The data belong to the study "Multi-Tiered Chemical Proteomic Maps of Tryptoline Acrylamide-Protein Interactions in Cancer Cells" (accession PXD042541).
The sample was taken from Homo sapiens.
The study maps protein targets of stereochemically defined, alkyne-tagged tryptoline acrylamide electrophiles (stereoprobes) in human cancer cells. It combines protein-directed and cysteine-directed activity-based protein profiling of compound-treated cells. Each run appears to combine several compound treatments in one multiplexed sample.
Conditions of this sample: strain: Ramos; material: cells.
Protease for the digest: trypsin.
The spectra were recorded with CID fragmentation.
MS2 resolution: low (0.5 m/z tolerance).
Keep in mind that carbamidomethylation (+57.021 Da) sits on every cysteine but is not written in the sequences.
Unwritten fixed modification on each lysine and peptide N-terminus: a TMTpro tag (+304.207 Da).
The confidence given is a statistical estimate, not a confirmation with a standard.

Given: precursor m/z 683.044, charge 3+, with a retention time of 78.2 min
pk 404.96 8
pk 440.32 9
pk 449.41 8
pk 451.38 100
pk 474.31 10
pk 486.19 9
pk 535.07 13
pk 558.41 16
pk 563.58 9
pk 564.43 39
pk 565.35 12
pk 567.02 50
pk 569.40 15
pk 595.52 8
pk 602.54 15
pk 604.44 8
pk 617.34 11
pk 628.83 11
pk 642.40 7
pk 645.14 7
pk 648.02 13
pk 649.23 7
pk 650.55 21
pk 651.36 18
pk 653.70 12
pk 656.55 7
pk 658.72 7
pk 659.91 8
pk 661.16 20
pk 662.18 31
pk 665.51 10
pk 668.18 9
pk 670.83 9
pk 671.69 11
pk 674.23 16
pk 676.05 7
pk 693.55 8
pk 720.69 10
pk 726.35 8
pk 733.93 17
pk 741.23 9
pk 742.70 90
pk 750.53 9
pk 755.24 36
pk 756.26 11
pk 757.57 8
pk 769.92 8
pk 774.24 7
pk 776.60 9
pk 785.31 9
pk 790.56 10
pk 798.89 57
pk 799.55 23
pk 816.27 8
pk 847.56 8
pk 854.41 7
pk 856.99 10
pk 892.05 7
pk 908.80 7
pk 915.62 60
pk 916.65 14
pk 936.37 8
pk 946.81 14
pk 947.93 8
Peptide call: MFSSSAPVDQEIK (99%)
Modifications: only the fixed ones
Chemical formula: C78[13C]14H149N17[15N]4O28S
Calculated monoisotopic mass: 2046.0953 Da
Protein match: Coiled-coil domain-containing protein 18 (CCDC18, Q5T9S5)
Organism: Homo sapiens
Precursor neutral mass: 2046.110 Da
What each peak is: 451.38 [y1], 564.43 [y2], 693.55 [y3], 567.02 [y7²⁺], 602.54 [y8²⁺], 757.57 [b4], 915.62 [b6], 742.70 [b11²⁺], 798.89 [b12²⁺], 449.41 [b6-H2O²⁺], 642.40 [a3], 916.65 [b6 13C]